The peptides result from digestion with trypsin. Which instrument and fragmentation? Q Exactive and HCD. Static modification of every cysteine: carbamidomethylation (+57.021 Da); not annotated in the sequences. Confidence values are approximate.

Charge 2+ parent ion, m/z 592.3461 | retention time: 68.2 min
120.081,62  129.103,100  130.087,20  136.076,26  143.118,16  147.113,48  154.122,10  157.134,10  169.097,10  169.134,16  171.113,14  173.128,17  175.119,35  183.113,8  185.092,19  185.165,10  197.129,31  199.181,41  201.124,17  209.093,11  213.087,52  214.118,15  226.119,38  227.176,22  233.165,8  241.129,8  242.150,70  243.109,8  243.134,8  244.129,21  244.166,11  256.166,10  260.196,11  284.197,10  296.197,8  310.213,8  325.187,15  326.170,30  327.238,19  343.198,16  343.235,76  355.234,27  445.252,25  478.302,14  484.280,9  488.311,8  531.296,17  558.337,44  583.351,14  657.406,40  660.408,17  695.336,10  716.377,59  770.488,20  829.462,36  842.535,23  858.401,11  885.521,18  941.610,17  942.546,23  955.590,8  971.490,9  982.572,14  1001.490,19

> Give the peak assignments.
y1-H2O 129.103
y1-NH3 130.087
y1 147.113
b3 242.150
int. GQG 243.109
int. GIL 284.197
a4 327.238
y3 343.235
b4 355.234
y5 531.296
y7 716.377
y8 829.462
y9 942.546

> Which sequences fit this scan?
AGILIGQGMPVK - almost certain

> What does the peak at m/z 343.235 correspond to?
The peak at m/z 343.235 belongs to y3, i.e. the last 3 residues (PVK), charge 1+.

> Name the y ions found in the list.
y1, y3, y5, y7, y8 and y9.

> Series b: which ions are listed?
b3 and b4.